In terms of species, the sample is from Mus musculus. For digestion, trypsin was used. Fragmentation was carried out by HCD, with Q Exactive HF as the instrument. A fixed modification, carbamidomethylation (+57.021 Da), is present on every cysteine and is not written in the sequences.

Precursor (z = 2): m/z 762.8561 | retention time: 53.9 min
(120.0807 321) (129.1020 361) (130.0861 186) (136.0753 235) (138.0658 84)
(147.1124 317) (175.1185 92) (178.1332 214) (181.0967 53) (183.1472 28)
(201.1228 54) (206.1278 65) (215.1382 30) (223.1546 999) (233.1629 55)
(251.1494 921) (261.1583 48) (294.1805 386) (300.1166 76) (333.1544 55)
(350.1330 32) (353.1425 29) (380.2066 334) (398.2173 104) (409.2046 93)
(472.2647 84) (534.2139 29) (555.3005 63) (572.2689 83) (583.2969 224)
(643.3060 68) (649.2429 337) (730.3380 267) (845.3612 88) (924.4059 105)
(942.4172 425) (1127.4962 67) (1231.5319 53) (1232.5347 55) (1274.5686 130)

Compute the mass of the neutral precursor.
The expression (m/z − 1.00728) × 2 evaluates to 1523.698 Da.

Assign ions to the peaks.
[(120.0807, "F immonium"), (129.1020, "y1-18"), (130.0861, "y1-17"), (136.0753, "Y immonium"), (147.1124, "y1"), (223.1546, "a2"), (233.1629, "internal LF-28"), (251.1494, "b2"), (261.1583, "internal LF"), (294.1805, "y2"), (300.1166, "internal PN[+0.9840]S"), (333.1544, "internal FGQ"), (350.1330, "internal AYD"), (380.2066, "b3-18"), (398.2173, "b3"), (409.2046, "y3"), (534.2139, "internal PN[+0.9840]SAY"), (555.3005, "a5"), (572.2689, "y4"), (583.2969, "b5"), (643.3060, "y5"), (649.2429, "internal PN[+0.9840]SAYD"), (730.3380, "y6"), (845.3612, "y7"), (924.4059, "y8-18"), (942.4172, "y8"), (1127.4962, "y10"), (1231.5319, "b11"), (1232.5347, "b11 13C"), (1274.5686, "y11")]

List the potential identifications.
HLFGQPN[+0.9840]SAYDFK
Assignment confidence: confident, 99%
Also possible: none close